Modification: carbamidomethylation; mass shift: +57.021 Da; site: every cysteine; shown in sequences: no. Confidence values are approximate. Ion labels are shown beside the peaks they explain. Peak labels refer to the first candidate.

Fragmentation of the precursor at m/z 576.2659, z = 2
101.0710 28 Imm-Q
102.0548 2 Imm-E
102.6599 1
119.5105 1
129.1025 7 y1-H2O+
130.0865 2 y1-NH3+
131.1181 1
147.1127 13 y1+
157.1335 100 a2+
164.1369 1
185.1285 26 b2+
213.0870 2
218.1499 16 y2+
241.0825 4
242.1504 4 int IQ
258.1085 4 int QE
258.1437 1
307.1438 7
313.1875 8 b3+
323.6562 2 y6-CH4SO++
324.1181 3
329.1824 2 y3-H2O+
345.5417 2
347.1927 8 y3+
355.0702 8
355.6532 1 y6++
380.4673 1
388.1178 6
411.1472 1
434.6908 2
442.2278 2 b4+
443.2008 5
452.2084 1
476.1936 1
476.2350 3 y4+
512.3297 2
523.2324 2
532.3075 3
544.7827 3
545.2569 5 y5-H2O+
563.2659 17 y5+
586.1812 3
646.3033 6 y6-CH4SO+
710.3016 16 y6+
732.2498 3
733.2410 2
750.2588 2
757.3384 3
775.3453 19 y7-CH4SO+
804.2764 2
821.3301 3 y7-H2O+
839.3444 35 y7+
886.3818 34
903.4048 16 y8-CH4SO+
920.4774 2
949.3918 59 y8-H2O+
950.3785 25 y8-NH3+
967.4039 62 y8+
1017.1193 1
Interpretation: AIQEM[+15.9949]SEEAK
Confidence: 99%
Mods: oxidation on M5 | Elemental formula: C46H78N12O20S | Error: -0.3 ppm | Matched intensity: 81% | Cleavages seen: 8 of 9 | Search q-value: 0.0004 | Observed mass: 1150.517 Da | Order taken from the database: A1-I2

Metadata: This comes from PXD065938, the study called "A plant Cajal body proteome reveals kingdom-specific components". Source organism: Nicotiana benthamiana. Conditions of this sample: material: leaf nuclear fractions and isolated Cajal bodies; extract: fluorescence-activated sorted nuclei and particles, crosslink reversed; method: label-free, Orbitrap Exploris 480, top20 HCD; pooled peak list. The peptides come from proteins digested with trypsin. Where isotope peaks gave a fragment's charge, it was converted to its singly charged m/z.